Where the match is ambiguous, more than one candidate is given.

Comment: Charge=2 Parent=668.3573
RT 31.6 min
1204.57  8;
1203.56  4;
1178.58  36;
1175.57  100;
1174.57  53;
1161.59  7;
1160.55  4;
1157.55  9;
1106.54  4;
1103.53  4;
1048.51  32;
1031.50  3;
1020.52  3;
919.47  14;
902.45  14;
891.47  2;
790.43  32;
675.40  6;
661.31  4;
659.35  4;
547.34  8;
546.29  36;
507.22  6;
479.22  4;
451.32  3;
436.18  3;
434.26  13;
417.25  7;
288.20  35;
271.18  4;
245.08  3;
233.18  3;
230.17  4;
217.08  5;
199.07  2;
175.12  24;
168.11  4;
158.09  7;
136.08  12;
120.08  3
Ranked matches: {"(tmtpro)-EIQDEELR": "near certain"}
Modified residues: a TMTpro tag on the N-terminus; Molecular formula: C50[13C]7H95N13[15N]2O21; Mass error: -0.2 ppm; Cleavages seen: 7 of 7; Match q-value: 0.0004; Precursor neutral mass: 1334.700 Da; Stretches of unproven order: none
Labelled peaks:
158.09	y1-NH3
175.12	y1
217.08	int DE-CO
245.08	int DE
271.18	y2-NH3
288.20	y2
417.25	y3
434.26	b1
546.29	y4
547.34	b2
659.35	prec-H2O++
661.31	y5
675.40	b3
790.43	b4
891.47	a5
902.45	y7
919.47	b5
1020.52	a6
1048.51	b6
1161.59	b7

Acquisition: organism=Mus musculus. Sample conditions: extract: streptavidin-enriched biotinylated proteins; fraction: fraction 1. The proteins were cleaved with trypsin. Spectra were acquired by HCD fragmentation.